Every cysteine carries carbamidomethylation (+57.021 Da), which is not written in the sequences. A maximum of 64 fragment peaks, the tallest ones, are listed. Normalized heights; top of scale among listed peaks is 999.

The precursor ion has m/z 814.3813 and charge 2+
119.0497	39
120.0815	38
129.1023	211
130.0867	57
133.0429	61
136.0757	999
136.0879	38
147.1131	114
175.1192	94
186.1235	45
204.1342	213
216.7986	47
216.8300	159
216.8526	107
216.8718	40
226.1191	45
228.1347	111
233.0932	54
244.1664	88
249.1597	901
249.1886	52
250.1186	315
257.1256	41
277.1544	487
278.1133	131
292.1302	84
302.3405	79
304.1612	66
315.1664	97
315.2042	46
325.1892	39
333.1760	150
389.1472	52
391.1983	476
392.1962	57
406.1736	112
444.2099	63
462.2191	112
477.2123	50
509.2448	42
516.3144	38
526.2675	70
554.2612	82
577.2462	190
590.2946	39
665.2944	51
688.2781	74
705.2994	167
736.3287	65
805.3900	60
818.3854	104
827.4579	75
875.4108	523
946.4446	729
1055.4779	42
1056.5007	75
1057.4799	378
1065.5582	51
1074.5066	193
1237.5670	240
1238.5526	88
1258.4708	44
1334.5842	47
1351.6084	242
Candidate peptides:
1. YLNYQAGLQDEEGK (prob. 0.99)
PTMs: none | Elemental formula: C71H106N18O26 | Calculated monoisotopic mass: 1626.7526 Da | Precursor error: -2.8 ppm | Bond coverage: 12 of 13 | Observed mass: 1626.748 Da
Labelled peaks:
y(1)-H2O	129.1023
y(1)-NH3	130.0867
imm. Y	136.0757
y(1)	147.1131
y(2)-H2O	186.1235
y(2)	204.1342
int. LN	228.1347
a(2)	249.1597
int. NY-CO	250.1186
int. QAG	257.1256
b(2)	277.1544
int. NY	278.1133
int. YQ	292.1302
y(3)-H2O	315.1664
y(3)	333.1760
b(3)	391.1983
int. NYQ	406.1736
y(4)-H2O	444.2099
y(4)	462.2191
int. NYQA	477.2123
a(4)	526.2675
b(4)	554.2612
y(5)	577.2462
b(5)-NH3	665.2944
y(6)-NH3	688.2781
y(6)	705.2994
b(6)-NH3	736.3287
y(7)	818.3854
y(8)	875.4108
y(9)	946.4446
y(10)-H2O	1056.5007
y(10)-NH3	1057.4799
y(10)	1074.5066
y(11)	1237.5670
y(12)-NH3	1334.5842
y(12)	1351.6084

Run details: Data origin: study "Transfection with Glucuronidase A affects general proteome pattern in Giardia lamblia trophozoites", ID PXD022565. Species sampled: Giardia duodenalis assemblage B. Experimental condition: strain: WBC6; material: trophozoites; genotype: wild type (untransfected); medium: modified TYI-S-33. enzyme=trypsin. The measurements used Q Exactive HF as the mass spectrometer and HCD for fragmentation.